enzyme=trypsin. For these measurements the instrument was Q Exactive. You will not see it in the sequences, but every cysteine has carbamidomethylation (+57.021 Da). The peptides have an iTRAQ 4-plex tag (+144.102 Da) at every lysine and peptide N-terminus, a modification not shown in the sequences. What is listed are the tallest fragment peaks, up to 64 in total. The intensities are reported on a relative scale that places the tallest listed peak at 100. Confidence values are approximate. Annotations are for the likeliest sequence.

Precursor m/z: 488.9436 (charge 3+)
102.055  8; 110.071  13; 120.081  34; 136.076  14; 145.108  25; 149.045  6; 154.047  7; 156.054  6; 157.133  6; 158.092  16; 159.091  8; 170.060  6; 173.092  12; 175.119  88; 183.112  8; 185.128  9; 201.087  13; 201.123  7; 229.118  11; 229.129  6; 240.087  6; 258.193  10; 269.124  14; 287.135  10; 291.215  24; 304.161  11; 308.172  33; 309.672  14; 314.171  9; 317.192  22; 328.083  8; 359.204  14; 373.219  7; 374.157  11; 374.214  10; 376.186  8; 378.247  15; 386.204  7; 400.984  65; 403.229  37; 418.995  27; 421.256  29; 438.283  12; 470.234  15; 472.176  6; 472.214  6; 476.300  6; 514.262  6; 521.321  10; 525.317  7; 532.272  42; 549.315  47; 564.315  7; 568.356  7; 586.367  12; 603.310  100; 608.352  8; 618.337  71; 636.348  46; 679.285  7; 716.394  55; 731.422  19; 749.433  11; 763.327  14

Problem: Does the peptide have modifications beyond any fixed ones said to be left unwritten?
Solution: None to report.

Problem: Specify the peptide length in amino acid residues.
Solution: Length: 11 residues.

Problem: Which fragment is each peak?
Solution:
- 175.119: y1
- 304.161: y2
- 403.229: y3
- 532.272: y4
- 603.310: y5
- 716.394: y6
- 308.172: b1
- 421.256: b2
- 549.315: b3
- 636.348: b4
- 749.433: b5
- 158.092: y1-NH3
- 287.135: y2-NH3
- 386.204: y3-NH3
- 514.262: y4-H2O
- 618.337: b4-H2O
- 731.422: b5-H2O
- 521.321: a3
- 608.352: a4
- 157.133: internal LA-CO
- 173.092: internal AE-CO
- 183.112: internal SL-H2O
- 185.128: internal LA
- 201.087: internal AE
- 201.123: internal SL
- 229.118: internal EV
- 314.171: internal LAE
- 102.055: E immonium
- 136.076: Y immonium
- 145.108: tag ion

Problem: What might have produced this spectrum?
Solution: {"YLQSLLAEVER": "99%"}